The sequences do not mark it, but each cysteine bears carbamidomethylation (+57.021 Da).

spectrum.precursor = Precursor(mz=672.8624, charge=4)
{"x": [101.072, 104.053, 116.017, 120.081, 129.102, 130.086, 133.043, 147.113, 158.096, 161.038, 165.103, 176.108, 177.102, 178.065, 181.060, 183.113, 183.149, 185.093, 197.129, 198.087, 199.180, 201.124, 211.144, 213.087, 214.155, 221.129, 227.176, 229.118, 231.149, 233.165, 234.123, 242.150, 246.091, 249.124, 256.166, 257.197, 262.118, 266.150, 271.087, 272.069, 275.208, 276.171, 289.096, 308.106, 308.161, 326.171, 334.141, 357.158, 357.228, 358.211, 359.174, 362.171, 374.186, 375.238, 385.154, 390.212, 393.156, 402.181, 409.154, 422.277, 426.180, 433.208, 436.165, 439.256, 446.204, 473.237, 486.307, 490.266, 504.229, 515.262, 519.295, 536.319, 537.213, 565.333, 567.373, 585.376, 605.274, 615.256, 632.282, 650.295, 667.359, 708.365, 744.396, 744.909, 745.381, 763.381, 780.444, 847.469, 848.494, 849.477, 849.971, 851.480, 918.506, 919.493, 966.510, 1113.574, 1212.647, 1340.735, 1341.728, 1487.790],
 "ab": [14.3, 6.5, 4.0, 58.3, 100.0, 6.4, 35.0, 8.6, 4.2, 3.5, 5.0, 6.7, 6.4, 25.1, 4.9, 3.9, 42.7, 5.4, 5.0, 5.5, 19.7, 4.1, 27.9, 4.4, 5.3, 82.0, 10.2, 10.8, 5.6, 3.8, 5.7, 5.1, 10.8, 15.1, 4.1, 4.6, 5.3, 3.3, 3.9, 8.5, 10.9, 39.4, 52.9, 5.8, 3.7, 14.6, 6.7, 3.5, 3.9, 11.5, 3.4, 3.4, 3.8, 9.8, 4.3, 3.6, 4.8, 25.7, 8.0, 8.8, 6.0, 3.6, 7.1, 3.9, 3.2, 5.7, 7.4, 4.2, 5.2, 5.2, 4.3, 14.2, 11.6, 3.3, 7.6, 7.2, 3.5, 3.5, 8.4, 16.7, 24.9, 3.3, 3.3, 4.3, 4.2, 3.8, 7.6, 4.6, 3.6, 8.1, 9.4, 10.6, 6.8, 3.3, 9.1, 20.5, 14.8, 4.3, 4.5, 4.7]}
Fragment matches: 147.11 is y1, 275.21 is y2, 422.28 is y3, 536.32 is y4, 667.36 is y5, 780.44 is y6, 851.48 is y7, 966.51 is y8, 1113.57 is y9, 1212.65 is y10, 1340.74 is y11, 849.48 is y14^2, 249.12 is b2, 409.15 is b3, 537.21 is b4, 650.30 is b5, 763.38 is b6, 129.10 is y1-H2O, 130.09 is y1-NH3, 257.20 is y2-H2O, 519.30 is y4-NH3, 632.28 is b5-H2O, 221.13 is a2, 326.17 is int LDP, 334.14 is int FDA, 358.21 is int PIF, 359.17 is int IMN, 362.17 is int VFD, 375.24 is int FKV, 390.21 is int NFK, 393.16 is int MNF, 402.18 is int CQL, 433.21 is int VFDA, 436.17 is int FCQ, 439.26 is int ILDP, 473.24 is int DPIF, 486.31 is int PIFK, 490.27 is int KVFD, 515.26 is int CQLI, 585.38 is int PIFKV, 101.07 is imm. Q, 104.05 is imm. M, 120.08 is imm. F, 133.04 is imm. C(cam), 849.97 is y14^2 iso1, 1341.73 is y11 iso1
Sequence: TFCQLILDPIFKVFDAIMNFKK (99%)
Molecular formula: C128H198N28O31S2; Calculated monoisotopic mass: 2687.4219 Da; Precursor error: -0.5 ppm; Explained intensity: 59%; Bond coverage: 17 of 21; From protein: Elongation factor 2 (EEF2, P13639); Residues: 288-309; Taxon: Homo sapiens; Order not shown by the fragments: T1-F2, L7-D8, P9-F11

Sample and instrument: The sample was sourced from Homo sapiens. Recorded for this sample: strain: ZR-75-1; material: cultured breast cancer cells; health: breast carcinoma cell line; method: label-free LC-MS/MS, Q Exactive. Digestion: trypsin. Spectra were acquired by HCD fragmentation.